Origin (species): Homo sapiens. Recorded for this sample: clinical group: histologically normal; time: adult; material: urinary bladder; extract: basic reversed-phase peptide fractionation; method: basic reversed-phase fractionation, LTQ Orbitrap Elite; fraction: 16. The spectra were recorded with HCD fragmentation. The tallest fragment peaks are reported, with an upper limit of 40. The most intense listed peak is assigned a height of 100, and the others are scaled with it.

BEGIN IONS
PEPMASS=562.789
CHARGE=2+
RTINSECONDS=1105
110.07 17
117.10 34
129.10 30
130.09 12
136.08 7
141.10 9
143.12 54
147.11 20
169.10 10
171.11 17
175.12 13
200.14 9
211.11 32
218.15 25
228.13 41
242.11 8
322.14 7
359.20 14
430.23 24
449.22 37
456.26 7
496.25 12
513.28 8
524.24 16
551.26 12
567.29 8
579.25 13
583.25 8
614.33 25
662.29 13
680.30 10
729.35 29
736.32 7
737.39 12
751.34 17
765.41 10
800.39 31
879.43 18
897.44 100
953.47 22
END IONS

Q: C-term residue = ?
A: Lysine, written K.

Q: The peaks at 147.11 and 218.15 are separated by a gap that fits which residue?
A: The gap equals 71.04 and corresponds to alanine (A), which has a residue mass of 71.04.

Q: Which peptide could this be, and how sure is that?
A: VQPADTGHTAK
Estimated confidence: secure
Alternative assignments: nothing close

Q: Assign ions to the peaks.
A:
- y1, 147.11
- y2, 218.15
- y4, 456.26
- y5, 513.28
- y6, 614.33
- y7, 729.35
- y8, 800.39
- y9, 897.44
- y9++, 449.22
- b2, 228.13
- y1-H2O, 129.10
- y1-NH3, 130.09
- y5-NH3, 496.25
- y9-H2O, 879.43
- b2-NH3, 211.11
- a2, 200.14
- internal PA-CO, 141.10
- internal PA, 169.10
- internal PADTGH, 579.25
- imm H, 110.07

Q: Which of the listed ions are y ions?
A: y1, y2, y4, y5, y6, y7, y8 and y9.

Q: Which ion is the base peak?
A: The ion y9 gives the peak at m/z 897.44; it corresponds to the last 9 residues (PADTGHTAK), charge 1+.

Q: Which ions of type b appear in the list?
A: b2.